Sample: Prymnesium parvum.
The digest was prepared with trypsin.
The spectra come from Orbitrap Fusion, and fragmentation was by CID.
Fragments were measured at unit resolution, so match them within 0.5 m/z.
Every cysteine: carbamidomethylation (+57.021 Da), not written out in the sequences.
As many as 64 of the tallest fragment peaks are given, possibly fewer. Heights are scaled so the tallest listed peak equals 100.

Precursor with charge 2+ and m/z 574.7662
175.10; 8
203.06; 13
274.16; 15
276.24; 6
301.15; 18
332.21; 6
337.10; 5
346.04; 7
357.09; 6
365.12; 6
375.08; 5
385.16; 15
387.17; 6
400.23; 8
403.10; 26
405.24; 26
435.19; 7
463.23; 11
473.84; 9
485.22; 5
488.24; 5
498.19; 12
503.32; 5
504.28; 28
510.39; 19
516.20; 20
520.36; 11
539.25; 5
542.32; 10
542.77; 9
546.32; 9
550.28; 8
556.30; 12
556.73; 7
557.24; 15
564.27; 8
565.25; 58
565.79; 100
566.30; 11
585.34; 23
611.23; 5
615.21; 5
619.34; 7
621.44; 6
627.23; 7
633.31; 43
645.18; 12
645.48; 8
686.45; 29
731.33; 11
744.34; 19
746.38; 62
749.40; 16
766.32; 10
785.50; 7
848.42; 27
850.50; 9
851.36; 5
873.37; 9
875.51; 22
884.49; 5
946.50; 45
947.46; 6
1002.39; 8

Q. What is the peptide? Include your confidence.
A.
* SDAELEVEEK | very high

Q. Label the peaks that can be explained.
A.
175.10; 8 [a2]
203.06; 13 [b2]
274.16; 15 [b3]
276.24; 6 [y2]
301.15; 18 [none]
332.21; 6 [none]
337.10; 5 [none]
346.04; 7 [none]
357.09; 6 [none]
365.12; 6 [none]
375.08; 5 [a4]
385.16; 15 [b4-18]
387.17; 6 [y3-18]
400.23; 8 [none]
403.10; 26 [b4]
405.24; 26 [y3]
435.19; 7 [none]
463.23; 11 [none]
473.84; 9 [y8^2]
485.22; 5 [none]
488.24; 5 [a5]
498.19; 12 [b5-18]
503.32; 5 [none]
504.28; 28 [y4]
510.39; 19 [none]
516.20; 20 [b5]
520.36; 11 [none]
539.25; 5 [none]
542.32; 10 [none]
542.77; 9 [none]
546.32; 9 [none]
550.28; 8 [none]
556.30; 12 [none]
556.73; 7 [none]
557.24; 15 [none]
564.27; 8 [none]
565.25; 58 [none]
565.79; 100 [prec-18^2]
566.30; 11 [none]
585.34; 23 [none]
611.23; 5 [none]
615.21; 5 [y5-18]
619.34; 7 [none]
621.44; 6 [none]
627.23; 7 [b6-18]
633.31; 43 [y5]
645.18; 12 [b6]
645.48; 8 [none]
686.45; 29 [none]
731.33; 11 [none]
744.34; 19 [b7]
746.38; 62 [y6]
749.40; 16 [none]
766.32; 10 [none]
785.50; 7 [none]
848.42; 27 [none]
850.50; 9 [none]
851.36; 5 [none]
873.37; 9 [b8]
875.51; 22 [y7]
884.49; 5 [none]
946.50; 45 [y8]
947.46; 6 [y8 isotope]
1002.39; 8 [b9]

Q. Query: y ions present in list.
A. y2, y3, y4, y5, y6, y7 and y8.

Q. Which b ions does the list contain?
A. b2, b3, b4, b5, b6, b7, b8 and b9.

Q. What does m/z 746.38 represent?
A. At m/z 746.38 the ion is y6, which denotes the last 6 residues (LEVEEK), charge 1+.